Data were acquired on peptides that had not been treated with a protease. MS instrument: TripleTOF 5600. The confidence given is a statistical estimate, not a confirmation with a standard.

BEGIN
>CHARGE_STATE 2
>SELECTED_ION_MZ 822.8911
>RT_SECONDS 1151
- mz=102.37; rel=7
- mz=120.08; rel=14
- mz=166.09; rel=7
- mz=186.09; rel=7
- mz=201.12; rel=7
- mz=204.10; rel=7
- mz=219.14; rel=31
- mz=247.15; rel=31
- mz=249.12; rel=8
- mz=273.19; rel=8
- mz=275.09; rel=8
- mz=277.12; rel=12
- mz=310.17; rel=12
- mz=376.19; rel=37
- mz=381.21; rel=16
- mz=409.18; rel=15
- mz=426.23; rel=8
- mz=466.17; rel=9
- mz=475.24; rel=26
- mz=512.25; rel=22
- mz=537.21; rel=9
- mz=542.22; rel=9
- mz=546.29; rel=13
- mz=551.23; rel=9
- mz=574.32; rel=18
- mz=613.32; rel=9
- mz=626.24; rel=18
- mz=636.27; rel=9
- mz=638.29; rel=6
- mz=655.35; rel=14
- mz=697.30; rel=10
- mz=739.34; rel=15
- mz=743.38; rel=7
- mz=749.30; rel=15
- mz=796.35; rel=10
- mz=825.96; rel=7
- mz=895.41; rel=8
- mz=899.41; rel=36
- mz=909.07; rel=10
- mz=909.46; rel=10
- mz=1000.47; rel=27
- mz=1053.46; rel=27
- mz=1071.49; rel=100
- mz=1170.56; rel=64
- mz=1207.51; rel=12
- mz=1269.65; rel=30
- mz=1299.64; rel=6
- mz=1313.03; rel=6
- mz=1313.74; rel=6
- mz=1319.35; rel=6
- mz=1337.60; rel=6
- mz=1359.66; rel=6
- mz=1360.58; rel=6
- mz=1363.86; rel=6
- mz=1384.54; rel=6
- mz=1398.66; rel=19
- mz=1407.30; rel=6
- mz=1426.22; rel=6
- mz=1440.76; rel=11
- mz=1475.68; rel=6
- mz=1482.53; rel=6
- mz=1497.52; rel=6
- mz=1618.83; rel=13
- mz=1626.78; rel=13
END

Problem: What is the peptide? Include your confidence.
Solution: VFEVVATNGDTHLGGE, probability 99%

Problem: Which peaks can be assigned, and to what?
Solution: 219.14 = a2+; 247.15 = b2+; 277.12 = internal FE; 376.19 = b3+; 475.24 = b4+; 512.25 = y5+; 574.32 = b5+; 613.32 = y6+; 899.41 = y9+; 1000.47 = y10+; 1053.46 = y11-H2O+; 1071.49 = y11+; 1170.56 = y12+; 1269.65 = y13+; 1398.66 = y14+; 1440.76 = b14+

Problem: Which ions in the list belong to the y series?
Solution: y5, y6, y9, y10, y11, y12, y13 and y14.

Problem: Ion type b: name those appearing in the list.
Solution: b2, b3, b4, b5 and b14.

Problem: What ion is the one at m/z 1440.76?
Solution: m/z 1440.76 is due to b14+, that is, the first 14 residues (VFEVVATNGDTHLG), charge 1+.